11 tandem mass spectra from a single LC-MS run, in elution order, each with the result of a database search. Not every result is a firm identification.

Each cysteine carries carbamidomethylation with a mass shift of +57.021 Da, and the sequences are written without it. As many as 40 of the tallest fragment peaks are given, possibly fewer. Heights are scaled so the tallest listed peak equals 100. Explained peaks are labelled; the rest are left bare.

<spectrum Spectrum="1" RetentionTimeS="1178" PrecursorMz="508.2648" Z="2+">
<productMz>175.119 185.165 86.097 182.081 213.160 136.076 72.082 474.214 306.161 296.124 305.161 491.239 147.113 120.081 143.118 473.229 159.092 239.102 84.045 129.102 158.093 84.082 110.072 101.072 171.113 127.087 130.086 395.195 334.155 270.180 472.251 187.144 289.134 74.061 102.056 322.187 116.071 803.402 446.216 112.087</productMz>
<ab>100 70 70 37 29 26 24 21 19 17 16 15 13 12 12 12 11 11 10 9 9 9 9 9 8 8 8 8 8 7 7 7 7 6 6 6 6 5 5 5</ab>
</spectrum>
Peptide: no reliable match

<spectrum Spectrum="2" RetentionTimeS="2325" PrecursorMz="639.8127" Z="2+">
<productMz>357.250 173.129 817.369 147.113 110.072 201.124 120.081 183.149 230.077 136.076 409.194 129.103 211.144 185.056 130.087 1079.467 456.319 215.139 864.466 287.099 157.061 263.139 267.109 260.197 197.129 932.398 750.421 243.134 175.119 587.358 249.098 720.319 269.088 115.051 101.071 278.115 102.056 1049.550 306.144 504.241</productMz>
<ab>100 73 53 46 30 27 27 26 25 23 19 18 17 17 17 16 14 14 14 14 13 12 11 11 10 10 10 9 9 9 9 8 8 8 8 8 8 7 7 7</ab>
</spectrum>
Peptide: none found
Part of the spectrum fits: SIFDPTDEEAR [z=2] - y1 175.119, b2 201.124, y4 504.241, y6 720.319, y7 817.369, y8 932.398, y9 1079.467

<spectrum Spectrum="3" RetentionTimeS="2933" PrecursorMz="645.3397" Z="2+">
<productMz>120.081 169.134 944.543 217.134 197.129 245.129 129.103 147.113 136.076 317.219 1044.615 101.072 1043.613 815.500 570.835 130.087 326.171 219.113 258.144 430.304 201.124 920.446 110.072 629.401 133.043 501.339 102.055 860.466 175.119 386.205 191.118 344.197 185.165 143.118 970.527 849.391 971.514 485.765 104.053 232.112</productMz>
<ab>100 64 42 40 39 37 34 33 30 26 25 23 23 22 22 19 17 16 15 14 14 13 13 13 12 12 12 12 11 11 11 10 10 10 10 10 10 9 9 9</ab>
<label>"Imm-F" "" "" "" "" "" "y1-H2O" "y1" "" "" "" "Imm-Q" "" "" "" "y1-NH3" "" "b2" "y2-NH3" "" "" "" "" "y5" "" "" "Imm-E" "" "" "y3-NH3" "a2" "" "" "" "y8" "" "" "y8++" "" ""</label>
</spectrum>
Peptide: FATPEDILQQK (confidence 75%)
Likely co-fragmented peptide: FPVESVQAIGLK [z=2] - b2 245.129, y3 317.219, b3 344.197, y4 430.304, y5 501.339, y8 815.500, y9 944.543, y10 1043.613

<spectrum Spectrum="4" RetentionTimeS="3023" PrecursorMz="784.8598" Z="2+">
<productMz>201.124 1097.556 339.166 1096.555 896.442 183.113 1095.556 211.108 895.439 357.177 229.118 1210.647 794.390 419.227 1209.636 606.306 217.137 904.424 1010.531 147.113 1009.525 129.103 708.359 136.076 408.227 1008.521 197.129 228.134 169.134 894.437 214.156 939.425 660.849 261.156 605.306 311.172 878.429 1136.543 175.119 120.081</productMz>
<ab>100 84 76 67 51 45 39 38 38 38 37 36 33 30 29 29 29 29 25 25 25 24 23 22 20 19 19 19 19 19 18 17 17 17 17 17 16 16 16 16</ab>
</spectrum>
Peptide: no peptide assigned

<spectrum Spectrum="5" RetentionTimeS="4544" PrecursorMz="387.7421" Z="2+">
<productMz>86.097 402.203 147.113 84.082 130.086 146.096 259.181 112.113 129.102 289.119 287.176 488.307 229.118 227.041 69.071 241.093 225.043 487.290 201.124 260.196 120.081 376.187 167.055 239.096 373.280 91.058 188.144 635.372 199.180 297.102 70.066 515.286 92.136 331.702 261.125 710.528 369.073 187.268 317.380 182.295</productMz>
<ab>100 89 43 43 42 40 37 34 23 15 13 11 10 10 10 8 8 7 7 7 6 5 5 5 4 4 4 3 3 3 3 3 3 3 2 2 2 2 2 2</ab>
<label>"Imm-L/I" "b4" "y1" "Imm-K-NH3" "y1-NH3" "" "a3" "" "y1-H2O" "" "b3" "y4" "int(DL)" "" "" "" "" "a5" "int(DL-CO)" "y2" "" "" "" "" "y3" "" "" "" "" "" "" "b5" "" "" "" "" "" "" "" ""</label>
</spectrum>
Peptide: SKADLLK (confidence 35%)

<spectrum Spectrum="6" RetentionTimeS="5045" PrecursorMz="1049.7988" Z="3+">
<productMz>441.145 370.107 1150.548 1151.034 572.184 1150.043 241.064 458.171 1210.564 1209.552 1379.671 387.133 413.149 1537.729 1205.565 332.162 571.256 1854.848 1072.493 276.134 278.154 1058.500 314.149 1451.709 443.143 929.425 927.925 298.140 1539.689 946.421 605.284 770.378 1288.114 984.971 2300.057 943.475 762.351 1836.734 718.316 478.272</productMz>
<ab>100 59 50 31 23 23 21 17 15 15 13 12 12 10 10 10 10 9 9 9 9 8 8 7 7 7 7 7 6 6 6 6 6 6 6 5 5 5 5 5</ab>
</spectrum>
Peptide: no peptide assigned

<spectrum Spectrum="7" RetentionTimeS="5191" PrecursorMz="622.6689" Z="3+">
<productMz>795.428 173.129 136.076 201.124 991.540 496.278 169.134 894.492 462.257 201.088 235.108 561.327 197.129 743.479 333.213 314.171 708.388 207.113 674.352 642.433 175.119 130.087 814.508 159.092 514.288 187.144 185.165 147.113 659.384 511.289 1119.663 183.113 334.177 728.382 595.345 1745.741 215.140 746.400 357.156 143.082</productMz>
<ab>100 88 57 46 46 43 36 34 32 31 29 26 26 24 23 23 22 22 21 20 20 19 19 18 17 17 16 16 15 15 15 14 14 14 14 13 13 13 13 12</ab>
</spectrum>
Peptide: unassigned

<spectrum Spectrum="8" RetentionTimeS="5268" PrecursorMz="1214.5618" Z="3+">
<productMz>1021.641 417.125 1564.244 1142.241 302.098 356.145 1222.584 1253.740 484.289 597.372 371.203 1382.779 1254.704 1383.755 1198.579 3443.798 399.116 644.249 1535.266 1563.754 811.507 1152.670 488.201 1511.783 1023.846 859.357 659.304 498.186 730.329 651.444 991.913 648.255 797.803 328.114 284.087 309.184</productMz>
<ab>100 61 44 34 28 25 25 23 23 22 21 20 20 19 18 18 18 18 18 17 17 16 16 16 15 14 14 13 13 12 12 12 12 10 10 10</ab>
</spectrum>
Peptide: not identified

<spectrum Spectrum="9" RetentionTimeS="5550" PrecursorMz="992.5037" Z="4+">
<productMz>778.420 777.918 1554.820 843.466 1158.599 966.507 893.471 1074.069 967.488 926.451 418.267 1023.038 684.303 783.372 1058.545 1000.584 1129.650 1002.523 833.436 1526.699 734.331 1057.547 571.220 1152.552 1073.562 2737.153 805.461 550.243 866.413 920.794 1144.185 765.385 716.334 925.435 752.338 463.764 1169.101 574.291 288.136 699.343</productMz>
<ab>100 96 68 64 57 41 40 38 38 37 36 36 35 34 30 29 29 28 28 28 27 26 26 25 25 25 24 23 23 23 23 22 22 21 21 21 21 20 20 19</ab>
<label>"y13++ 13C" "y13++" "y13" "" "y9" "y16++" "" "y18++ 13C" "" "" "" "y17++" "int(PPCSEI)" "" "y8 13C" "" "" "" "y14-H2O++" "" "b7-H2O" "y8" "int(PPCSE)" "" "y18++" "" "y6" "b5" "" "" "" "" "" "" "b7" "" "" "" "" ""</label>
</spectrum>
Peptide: YEGSLTTPPCSEIVTWTIFTEPVTVTHDQLELFR (confidence 90%)
Modified residues: only the fixed ones
Share of listed intensity explained: 52%

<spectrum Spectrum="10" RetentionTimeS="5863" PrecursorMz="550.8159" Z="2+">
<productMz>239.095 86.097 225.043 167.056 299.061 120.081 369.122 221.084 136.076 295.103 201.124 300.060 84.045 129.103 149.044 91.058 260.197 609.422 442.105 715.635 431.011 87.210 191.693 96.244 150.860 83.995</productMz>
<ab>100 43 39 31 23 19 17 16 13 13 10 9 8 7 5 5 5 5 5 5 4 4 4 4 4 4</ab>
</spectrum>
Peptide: unknown

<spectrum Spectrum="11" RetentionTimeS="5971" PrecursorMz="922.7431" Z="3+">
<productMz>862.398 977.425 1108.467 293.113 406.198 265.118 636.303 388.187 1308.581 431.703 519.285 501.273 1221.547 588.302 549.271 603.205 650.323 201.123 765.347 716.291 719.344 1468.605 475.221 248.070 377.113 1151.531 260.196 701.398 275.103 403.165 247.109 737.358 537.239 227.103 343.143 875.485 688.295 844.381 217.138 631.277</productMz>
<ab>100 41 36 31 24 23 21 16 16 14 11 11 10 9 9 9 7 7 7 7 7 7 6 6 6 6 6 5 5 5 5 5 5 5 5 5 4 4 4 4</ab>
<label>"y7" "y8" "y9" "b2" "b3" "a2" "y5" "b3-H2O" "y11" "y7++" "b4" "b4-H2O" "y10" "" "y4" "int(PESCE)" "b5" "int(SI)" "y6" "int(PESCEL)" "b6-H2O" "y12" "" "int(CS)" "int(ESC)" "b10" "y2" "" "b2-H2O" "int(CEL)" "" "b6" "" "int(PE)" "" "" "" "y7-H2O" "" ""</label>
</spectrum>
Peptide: EYILMSIEDGFCSLMDPESCELK (confidence 99%)
Modified residues: only the fixed ones
Share of listed intensity explained: 90%

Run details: The protease here was trypsin. Tandem mass spectra were obtained by HCD.